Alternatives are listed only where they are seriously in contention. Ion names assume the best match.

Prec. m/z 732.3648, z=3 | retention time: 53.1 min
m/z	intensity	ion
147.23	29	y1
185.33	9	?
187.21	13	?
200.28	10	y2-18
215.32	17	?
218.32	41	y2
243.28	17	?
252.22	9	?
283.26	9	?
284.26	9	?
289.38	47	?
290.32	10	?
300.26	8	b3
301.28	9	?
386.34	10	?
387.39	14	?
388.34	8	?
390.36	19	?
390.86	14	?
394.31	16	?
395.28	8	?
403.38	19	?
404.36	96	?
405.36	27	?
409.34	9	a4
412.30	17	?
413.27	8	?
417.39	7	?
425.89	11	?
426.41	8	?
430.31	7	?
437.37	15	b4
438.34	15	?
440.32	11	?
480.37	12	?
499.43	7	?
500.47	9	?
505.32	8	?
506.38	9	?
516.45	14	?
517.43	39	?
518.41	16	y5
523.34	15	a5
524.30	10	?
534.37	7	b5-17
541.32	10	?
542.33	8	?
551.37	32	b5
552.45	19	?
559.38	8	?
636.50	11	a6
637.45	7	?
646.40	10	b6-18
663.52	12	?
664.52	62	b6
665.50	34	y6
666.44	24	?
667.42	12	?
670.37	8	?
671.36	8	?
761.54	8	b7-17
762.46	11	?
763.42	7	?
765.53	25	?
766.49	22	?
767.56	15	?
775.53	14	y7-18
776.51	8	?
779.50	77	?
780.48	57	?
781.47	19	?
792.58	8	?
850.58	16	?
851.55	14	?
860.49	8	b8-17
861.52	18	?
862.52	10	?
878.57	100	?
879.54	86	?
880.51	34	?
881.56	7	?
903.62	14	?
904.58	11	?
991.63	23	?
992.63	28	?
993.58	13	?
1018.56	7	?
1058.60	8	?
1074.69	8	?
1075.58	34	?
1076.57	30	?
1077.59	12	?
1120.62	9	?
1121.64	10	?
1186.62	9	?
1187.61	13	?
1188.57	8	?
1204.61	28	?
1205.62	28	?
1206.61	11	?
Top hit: LGEHNINVLEGN(-17.03)EQFVNSAK
Confidence: uncertain
Alternatives: LGEHNIN(-17.03)VLEGNEQFVNSAK, outside chance
The fragments leave the site open.
Neutral mass: 2194.073 Da

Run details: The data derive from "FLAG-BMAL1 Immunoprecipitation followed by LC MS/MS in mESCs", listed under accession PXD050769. Species of origin: Mus musculus. The study maps the nuclear interactome of the circadian transcription factor BMAL1 in mouse embryonic stem cells. Anti-FLAG immunoprecipitations from nuclear extracts of FLAG-BMAL1 expressing cells are compared with control immunoprecipitations from parental JM8 cells, in duplicate. Sample details: strain: JM8 embryonic stem cells; material: nuclear extract; treatment: anti-FLAG immunoprecipitation; extract: anti-FLAG pull-down, on-bead tryptic digest. Proteolysis: trypsin. Instrument used: LTQ Orbitrap. Fragmentation used: HCD. MS2 resolution: low (0.5 m/z tolerance).